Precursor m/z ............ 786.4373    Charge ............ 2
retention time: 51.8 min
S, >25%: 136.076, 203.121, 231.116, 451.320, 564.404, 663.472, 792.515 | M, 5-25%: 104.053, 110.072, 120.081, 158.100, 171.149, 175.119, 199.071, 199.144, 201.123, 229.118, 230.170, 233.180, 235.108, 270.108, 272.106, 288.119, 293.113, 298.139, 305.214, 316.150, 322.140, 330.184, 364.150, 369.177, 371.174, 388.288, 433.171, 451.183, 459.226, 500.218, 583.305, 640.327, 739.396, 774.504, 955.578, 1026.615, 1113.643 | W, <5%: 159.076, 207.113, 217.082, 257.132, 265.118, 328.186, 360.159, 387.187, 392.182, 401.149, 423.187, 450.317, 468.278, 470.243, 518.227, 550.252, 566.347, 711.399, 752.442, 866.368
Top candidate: MVVESAYEVIK(+304.21)
Match probability: 99%
Modifications: a TMTpro tag on K11; Calculated monoisotopic mass: 1570.8601 Da; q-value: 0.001; Source protein: L-lactate dehydrogenase B chain (LDHB, P07195); Order not shown by the fragments: M1-V2
Peaks accounted for: 451.320: y1, 564.404: y2, 663.472: y3, 792.515: y4, 955.578: y5, 1026.615: y6, 1113.643: y7, 231.116: b2, 330.184: b3, 459.226: b4, 774.504: y4-H2O, 203.121: a2, 159.076: internal SA, 171.149: internal VV-CO, 199.071: internal ES-H2O, 199.144: internal VV, 201.123: internal VE-CO, 207.113: internal AY-CO, 217.082: internal ES, 229.118: internal VE, 235.108: internal AY, 265.118: internal YE-CO, 270.108: internal ESA-H2O, 288.119: internal ESA, 293.113: internal YE, 298.139: internal VES-H2O, 316.150: internal VES, 322.140: internal SAY, 328.186: internal VVE, 364.150: internal AYE, 387.187: internal VESA, 392.182: internal YEV, 451.183: internal ESAY, 104.053: imm M, 136.076: imm Y, 305.214: intact tag

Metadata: The sample derives from Homo sapiens. Sample conditions: strain: PC3; fraction: 5. Peptides were generated by digestion with trypsin. Acquired on Q Exactive with HCD.